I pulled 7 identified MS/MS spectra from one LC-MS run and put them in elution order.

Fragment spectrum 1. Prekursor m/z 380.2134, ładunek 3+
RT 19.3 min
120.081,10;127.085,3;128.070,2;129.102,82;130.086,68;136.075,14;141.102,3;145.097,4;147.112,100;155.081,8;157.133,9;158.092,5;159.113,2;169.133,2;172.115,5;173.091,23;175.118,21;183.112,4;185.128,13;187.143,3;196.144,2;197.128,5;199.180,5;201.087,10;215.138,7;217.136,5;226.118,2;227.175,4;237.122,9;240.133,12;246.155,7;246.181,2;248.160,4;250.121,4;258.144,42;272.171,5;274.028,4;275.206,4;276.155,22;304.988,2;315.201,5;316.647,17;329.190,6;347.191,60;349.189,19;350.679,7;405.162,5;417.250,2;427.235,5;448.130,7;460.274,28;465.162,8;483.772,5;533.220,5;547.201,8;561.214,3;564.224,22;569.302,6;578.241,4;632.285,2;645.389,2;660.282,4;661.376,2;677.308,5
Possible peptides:
#1 ATLQRPPEAR	fairly confident
Explained intensity: 11%
Order taken from the database: A1-T2, Q4-R5, P6-E8
Fragment assignments: 145.097 a_2+ | 155.081 b_2-H2O+ | 158.092 y_1-NH3+ | 173.091 b_2+ | 175.118 y_1+ | 246.155 y_2+ | 427.235 y_7++ | 483.772 y_8++ | 569.302 y_5+

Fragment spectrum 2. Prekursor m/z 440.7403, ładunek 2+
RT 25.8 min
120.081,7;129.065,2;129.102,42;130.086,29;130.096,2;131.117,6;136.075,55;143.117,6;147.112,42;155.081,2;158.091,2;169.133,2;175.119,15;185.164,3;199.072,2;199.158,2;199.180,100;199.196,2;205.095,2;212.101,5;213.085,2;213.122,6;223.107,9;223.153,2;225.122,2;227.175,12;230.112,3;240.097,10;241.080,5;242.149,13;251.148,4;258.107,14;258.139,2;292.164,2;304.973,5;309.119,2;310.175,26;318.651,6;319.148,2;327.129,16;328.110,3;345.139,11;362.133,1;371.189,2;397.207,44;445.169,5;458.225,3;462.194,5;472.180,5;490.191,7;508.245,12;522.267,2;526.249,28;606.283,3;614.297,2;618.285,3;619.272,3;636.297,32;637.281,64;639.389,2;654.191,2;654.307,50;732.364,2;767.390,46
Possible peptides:
#1 LLQESYK	confident
Explained intensity: 81%
Order taken from the database: none
Fragment assignments: 129.102 y_1-H2O+ | 130.086 y_1-NH3+ | 136.075 Imm-Y | 147.112 y_1+ | 199.180 a_2+ | 227.175 b_2+ | 230.112 int. QE-CO | 240.097 int. QE-H2O | 242.149 int. LQ | 258.107 int. QE | 292.164 y_2-H2O+ | 310.175 y_2+ | 318.651 y_5-H2O++ | 327.129 int. QES-H2O | 345.139 int. QES | 371.189 int. LQE | 397.207 y_3+ | 458.225 int. LQES | 526.249 y_4+ | 636.297 y_5-H2O+ | 637.281 y_5-NH3+ | 654.307 y_5+ | 767.390 y_6+

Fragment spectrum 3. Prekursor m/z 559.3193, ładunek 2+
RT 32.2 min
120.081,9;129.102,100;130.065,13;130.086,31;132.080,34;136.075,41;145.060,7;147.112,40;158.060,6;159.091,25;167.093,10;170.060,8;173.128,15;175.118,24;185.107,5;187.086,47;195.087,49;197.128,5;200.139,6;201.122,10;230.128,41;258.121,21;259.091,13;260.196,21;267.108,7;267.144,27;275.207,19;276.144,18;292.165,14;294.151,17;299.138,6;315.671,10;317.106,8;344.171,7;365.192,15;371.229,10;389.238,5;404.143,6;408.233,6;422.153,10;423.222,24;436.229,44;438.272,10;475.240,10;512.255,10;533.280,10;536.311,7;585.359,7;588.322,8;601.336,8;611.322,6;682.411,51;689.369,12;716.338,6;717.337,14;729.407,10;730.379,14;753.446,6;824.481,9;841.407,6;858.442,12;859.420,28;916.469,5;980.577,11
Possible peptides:
#1 HGVAAPPVELK	confident
Explained intensity: 50%
Order taken from the database: none
Fragment assignments: 129.102 y_1-H2O+ | 130.086 y_1-NH3+ | 147.112 y_1+ | 167.093 a_2+ | 195.087 b_2+ | 260.196 y_2+ | 267.144 b_6++ | 276.144 b_3-H2O+ | 294.151 b_3+ | 315.671 b_7++ | 365.192 b_4+ | 371.229 y_3-H2O+ | 389.238 y_3+ | 408.233 a_5+ | 423.222 int. PPVE | 436.229 b_5+ | 533.280 b_6+ | 585.359 y_5+ | 682.411 y_6+ | 729.407 b_8+ | 753.446 y_7+ | 824.481 y_8+ | 858.442 b_9+ | 980.577 y_10+

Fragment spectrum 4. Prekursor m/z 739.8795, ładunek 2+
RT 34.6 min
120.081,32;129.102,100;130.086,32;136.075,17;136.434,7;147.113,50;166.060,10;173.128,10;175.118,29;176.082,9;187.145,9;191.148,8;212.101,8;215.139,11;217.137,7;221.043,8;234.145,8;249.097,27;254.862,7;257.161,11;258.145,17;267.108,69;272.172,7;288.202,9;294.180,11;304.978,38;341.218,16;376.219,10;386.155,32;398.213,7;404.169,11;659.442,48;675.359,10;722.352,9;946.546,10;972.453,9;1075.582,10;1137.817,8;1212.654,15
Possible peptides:
#1 EHHESIVASLTQK	confident
Explained intensity: 58%
Order taken from the database: S5-L10, T11-Q12
Fragment assignments: 129.102 y_1-H2O+ | 130.086 y_1-NH3+ | 147.113 y_1+ | 187.145 int. LT-CO | 215.139 int. LT | 249.097 b_2-H2O+ | 257.161 y_2-H2O+ | 258.145 y_2-NH3+ | 267.108 b_2+ | 376.219 y_3+ | 386.155 b_3-H2O+ | 404.169 b_3+ | 675.359 y_12++ | 946.546 y_9+ | 972.453 b_9-H2O+ | 1075.582 y_10+ | 1212.654 y_11+

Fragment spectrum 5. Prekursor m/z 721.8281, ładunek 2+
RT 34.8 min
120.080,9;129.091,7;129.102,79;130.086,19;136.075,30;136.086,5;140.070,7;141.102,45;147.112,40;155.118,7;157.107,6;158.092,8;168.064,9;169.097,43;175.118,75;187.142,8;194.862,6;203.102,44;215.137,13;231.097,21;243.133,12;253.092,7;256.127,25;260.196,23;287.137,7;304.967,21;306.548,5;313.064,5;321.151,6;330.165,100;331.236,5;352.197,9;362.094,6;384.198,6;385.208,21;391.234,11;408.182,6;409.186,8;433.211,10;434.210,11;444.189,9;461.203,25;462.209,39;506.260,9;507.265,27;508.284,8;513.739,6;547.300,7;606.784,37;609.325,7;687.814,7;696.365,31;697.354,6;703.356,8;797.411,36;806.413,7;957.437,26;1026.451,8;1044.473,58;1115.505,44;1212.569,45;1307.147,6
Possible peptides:
#1 TEPASC(+57.02)TSTVFSR	confident
Explained intensity: 40%
Order taken from the database: T1-E2, V10-S12
Fragment assignments: 120.080 Imm-F | 157.107 y_1-H2O+ | 158.092 y_1-NH3+ | 175.118 y_1+ | 203.102 a_2+ | 231.097 b_2+ | 256.127 int. PAS | 508.284 y_4+ | 513.739 y_9-H2O++ | 606.784 y_11++ | 609.325 y_5+ | 696.365 y_6+ | 797.411 y_7+ | 957.437 y_8+ | 1026.451 y_9-H2O+ | 1044.473 y_9+ | 1115.505 y_10+ | 1212.569 y_11+

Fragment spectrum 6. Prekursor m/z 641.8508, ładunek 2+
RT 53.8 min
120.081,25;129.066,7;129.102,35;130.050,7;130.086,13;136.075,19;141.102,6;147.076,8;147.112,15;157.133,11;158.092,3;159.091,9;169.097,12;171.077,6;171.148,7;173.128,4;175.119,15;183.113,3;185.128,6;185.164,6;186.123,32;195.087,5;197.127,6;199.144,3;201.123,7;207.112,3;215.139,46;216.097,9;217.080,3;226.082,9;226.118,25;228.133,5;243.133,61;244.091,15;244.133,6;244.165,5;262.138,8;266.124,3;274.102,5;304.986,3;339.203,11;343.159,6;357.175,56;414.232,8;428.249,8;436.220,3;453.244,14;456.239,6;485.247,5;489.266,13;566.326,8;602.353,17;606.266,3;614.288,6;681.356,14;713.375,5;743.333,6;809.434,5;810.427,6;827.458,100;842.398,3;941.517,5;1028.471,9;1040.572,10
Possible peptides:
#1 LENVPQLNLDK	confident
Explained intensity: 66%
Order taken from the database: L1-E2, P5-Q6, N8-L9
Fragment assignments: 129.102 y_1-H2O+ | 130.086 y_1-NH3+ | 147.112 y_1+ | 197.127 int. VP | 215.139 a_2+ | 216.097 int. EN-CO | 226.082 int. EN-H2O | 226.118 int. PQ | 228.133 int. LN | 243.133 b_2+ | 244.091 int. EN | 262.138 y_2+ | 339.203 int. PQL | 343.159 int. ENV | 357.175 b_3+ | 414.232 y_7++ | 428.249 a_4+ | 453.244 int. PQLN | 456.239 b_4+ | 489.266 y_4+ | 566.326 int. PQLNL | 602.353 y_5+ | 681.356 b_6+ | 713.375 y_6-NH3+ | 810.427 y_7-NH3+ | 827.458 y_7+ | 1040.572 y_9+

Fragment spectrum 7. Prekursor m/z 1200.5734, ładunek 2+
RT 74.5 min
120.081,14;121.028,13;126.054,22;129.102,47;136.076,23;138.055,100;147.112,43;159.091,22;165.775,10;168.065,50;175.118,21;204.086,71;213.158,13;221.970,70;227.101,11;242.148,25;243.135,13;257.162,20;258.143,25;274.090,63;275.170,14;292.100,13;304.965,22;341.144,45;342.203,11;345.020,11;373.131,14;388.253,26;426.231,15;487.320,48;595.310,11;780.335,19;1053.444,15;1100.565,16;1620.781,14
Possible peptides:
#1 WNENVHC(+57.02)LSEDSTVLEVLQK	fairly confident
Explained intensity: 29%
Order taken from the database: W1-H6, C7-L8, S9-E16
Fragment assignments: 129.102 y_1-H2O+ | 147.112 y_1+ | 159.091 Imm-W | 258.143 y_2-NH3+ | 275.170 y_2+ | 342.203 int. VLE | 388.253 y_3+ | 487.320 y_4+ | 780.335 b_6+ | 1053.444 b_8+ | 1620.781 y_14+

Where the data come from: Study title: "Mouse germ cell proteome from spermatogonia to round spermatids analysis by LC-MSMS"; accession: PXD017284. The sample analysed here came from Mus musculus. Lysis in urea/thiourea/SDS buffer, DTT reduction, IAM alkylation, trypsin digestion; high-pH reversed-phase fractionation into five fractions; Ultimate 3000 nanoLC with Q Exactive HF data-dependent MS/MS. Sample details: material: male germ cells; fraction: fraction 2. The proteins had been digested by trypsin. Fragment spectra were generated by HCD and measured on Q Exactive HF.